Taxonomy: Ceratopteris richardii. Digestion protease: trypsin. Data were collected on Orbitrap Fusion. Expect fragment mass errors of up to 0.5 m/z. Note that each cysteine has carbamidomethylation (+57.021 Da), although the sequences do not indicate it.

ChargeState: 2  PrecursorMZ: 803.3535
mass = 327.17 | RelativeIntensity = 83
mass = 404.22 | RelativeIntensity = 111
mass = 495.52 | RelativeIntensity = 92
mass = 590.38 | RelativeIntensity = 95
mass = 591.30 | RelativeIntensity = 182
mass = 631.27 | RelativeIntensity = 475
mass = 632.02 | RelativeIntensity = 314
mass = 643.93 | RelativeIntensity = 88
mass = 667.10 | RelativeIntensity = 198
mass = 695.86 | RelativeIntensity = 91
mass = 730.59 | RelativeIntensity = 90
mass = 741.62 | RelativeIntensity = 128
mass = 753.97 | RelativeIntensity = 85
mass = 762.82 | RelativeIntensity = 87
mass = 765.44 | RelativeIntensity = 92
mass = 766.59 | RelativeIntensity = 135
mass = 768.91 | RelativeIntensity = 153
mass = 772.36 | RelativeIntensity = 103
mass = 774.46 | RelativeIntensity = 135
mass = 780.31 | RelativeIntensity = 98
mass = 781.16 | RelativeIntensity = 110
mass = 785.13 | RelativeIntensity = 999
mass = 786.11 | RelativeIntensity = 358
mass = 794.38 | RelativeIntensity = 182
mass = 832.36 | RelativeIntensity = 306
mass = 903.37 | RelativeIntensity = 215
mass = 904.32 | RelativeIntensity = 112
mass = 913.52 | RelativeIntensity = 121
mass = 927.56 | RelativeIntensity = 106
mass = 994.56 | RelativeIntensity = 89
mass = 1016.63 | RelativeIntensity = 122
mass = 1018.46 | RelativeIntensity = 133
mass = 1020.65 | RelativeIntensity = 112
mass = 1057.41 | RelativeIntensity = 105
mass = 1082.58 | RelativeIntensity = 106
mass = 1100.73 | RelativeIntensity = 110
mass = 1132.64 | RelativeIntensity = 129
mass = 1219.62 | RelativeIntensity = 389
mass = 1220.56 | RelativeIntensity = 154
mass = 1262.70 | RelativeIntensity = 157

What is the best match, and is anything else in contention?
GTDLSNDANQADADAK
P(correct): 0.99

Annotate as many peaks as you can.
404.22  y4
590.38  y6
667.10  y13 2+
774.46  b8
794.38  prec-H2O 2+
832.36  y8
903.37  y9
904.32  y9 isotope
1016.63  b10
1018.46  y10
1132.64  y11
1219.62  y12
1220.56  y12 isotope

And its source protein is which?
DUF7880 domain-containing protein (KP509_06G089000, A0A8T2UIR1), residues 258 to 273.

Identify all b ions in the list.
b8 and b10.

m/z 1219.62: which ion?
m/z 1219.62 represents y12, namely the last 12 residues (SNDANQADADAK), charge 1+.

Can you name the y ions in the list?
y4, y6, y8, y9, y10, y11, y12 and y13.